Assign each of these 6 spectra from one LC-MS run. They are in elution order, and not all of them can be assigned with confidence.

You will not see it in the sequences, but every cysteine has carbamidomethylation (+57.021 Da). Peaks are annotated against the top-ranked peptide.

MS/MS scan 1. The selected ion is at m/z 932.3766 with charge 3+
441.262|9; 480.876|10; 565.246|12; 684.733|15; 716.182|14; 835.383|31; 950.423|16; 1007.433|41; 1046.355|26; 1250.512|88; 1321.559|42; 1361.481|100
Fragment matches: 565.246: y_5, 835.383: y_8, 950.423: y_9, 1007.433: y_10, 1046.355: b_9, 1250.512: y_13, 1321.559: y_14, 1361.481: b_12
Interpretation: YHEEGDDAEEGEIAGGEGDGNVDESSK (prob. 0.90)
Modifications: none | Precursor mass error: +4.2 ppm | Cleavages seen: 8 of 26 | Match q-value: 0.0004 | Order taken from the database: Y1-E9, E10-E12, G15-E17, G20-V22, D23-K27

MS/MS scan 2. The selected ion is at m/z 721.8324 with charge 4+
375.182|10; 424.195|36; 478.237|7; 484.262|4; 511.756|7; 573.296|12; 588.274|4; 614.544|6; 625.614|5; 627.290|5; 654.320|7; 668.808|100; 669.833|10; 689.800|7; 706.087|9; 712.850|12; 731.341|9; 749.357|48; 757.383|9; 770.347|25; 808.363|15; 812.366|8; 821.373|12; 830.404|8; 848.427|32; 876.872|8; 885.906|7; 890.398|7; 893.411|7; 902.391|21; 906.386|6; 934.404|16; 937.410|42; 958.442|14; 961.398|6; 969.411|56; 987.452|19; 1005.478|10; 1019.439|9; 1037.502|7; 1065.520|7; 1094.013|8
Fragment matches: 375.182: b_7(2+), 424.195: b_4, 573.296: y_5, 731.341: b_7-H2O, 749.357: b_7, 821.373: y_7, 848.427: b_8, 876.872: y_14(2+), 890.398: b_16(2+), 937.410: y_16-CH4SO(2+), 969.411: y_16(2+)
Interpretation: HTGQPLDVVANNM[Oxidation]DRDHFM[Oxidation]TPEEAK (prob. 0.90)
Modifications: oxidation on M13 and oxidation on M19 | Precursor mass error: +3.1 ppm | Cleavages seen: 8 of 24 | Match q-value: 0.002 | Order taken from the database: H1-Q4, P5-D7, A10-N11, N12-D16, H17-F18, M19-T20, P21-K25

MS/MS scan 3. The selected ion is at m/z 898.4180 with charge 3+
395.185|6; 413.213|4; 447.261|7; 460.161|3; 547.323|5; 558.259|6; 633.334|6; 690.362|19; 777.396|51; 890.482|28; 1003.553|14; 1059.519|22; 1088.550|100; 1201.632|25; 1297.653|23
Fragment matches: 690.362: y_5, 777.396: y_6, 890.482: y_7, 1003.553: y_8
Interpretation: [Acetyl]-MEEERNNPHHSTADLLSWSEIR (prob. 0.60); alternatively other (prob. 0.40)

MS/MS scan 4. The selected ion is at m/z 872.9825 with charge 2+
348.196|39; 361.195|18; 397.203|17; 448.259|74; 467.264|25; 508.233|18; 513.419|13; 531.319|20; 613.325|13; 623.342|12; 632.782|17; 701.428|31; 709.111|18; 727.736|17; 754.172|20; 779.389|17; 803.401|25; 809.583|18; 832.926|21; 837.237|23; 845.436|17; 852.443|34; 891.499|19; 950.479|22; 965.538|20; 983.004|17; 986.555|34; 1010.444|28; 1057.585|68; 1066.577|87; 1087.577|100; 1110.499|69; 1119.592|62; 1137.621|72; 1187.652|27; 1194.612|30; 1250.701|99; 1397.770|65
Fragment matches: 348.196: b_3, 852.443: y_7, 965.538: y_8, 1066.577: y_9, 1119.592: y_10-H2O, 1137.621: y_10, 1250.701: y_11, 1397.770: y_12
Interpretation: YALFLATLDSEFVKK (prob. 0.90)
Modifications: none | Precursor mass error: +3.3 ppm | Cleavages seen: 6 of 14 | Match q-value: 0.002 | Order taken from the database: Y1-L3, D9-K15

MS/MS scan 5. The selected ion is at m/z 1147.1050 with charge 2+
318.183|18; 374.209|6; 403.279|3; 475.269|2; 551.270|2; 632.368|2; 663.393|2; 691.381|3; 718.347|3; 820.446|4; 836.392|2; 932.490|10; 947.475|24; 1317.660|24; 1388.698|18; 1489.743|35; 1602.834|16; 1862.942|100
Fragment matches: 318.183: b_3, 374.209: internal IPY, 632.368: y_6, 663.393: a_6, 691.381: b_6, 820.446: y_8, 1317.660: y_13, 1388.698: y_14, 1489.743: y_15, 1602.834: y_16, 1862.942: y_18
Interpretation: VAFIPYITAGDPDLSTTAEALK (prob. 0.90)
Modifications: none | Precursor mass error: +2.8 ppm | Cleavages seen: 8 of 21 | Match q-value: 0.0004 | Order taken from the database: V1-F3, P5-Y6, G10-L14, S15-T16, T17-K22

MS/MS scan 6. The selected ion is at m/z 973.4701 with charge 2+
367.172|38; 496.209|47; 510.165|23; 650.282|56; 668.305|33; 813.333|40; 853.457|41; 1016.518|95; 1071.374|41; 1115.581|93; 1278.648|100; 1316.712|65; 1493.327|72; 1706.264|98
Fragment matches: 496.209: b_5, 650.282: b_7-H2O, 668.305: b_7, 813.333: b_8-H2O, 853.457: y_7, 1016.518: y_8, 1115.581: y_9, 1278.648: y_10
Interpretation: [Gln->pyro-Glu]-QTAPDATYVYFM[Oxidation]DLLAK (prob. 0.90)
Modifications: cyclisation to pyroglutamate on the N-terminus and oxidation on M12 | Precursor mass error: +4.0 ppm | Cleavages seen: 5 of 16 | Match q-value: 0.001 | Order taken from the database: Q1-D5, A6-T7, F11-K17

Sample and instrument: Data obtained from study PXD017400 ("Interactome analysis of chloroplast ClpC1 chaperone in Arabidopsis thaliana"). Taxon: Arabidopsis thaliana. Sample conditions: material: rosette leaf, StrepTactin affinity eluate. Digestion enzyme: trypsin. These spectra were measured on Q Exactive.